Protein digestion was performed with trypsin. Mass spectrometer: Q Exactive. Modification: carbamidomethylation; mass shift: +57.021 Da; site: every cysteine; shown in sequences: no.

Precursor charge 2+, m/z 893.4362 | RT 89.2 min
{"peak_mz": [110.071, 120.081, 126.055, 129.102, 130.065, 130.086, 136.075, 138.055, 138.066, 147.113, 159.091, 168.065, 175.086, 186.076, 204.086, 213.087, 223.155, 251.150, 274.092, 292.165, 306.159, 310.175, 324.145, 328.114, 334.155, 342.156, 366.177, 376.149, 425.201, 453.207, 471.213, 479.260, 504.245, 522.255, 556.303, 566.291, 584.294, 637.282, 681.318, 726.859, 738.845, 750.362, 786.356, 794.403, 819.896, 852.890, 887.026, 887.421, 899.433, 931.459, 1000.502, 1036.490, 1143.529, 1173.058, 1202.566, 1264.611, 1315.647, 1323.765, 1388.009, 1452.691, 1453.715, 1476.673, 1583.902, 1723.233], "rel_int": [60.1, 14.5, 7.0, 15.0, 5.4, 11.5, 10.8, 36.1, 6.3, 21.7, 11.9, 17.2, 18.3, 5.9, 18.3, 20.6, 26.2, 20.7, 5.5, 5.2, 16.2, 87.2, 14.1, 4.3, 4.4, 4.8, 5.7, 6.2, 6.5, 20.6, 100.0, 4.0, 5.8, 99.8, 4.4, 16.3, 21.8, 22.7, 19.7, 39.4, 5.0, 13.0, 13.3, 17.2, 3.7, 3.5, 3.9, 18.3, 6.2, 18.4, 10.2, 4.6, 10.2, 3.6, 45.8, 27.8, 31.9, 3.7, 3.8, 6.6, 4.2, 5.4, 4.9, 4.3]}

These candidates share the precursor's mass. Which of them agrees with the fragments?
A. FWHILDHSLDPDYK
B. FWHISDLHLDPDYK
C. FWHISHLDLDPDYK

Answer: B, FWHISDLHLDPDYK. Number of matched b and y ions: 18 for A, 22 for B and 18 for C.

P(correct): 99%
Annotated peaks: 110.07 = immonium H, 120.08 = immonium F, 129.10 = y1-H2O, 130.09 = y1-NH3, 136.08 = immonium Y, 147.11 = y1, 159.09 = immonium W, 213.09 = DP internal, 223.16 = HI-CO internal, 251.15 = HI internal, 292.17 = y2-H2O, 306.16 = a2, 310.18 = y2, 324.15 = WH internal, 328.11 = DPD internal, 334.16 = b2, 366.18 = DLH internal, 376.15 = PDY internal, 425.20 = y3, 453.21 = b3-H2O, 471.21 = b3, 479.26 = DLHL internal, 504.25 = y4-H2O, 522.26 = y4, 556.30 = a4, 566.29 = b4-H2O, 584.29 = b4, 637.28 = y5, 726.86 = y12^2, 738.85 = b12^2, 750.36 = y6, 786.36 = b6, 819.90 = y13^2, 887.42 = y7, 899.43 = b7, 1000.50 = y8, 1036.49 = b8, 1202.57 = y10, 1264.61 = b10, 1315.65 = y11, 1452.69 = y12, 1476.67 = b12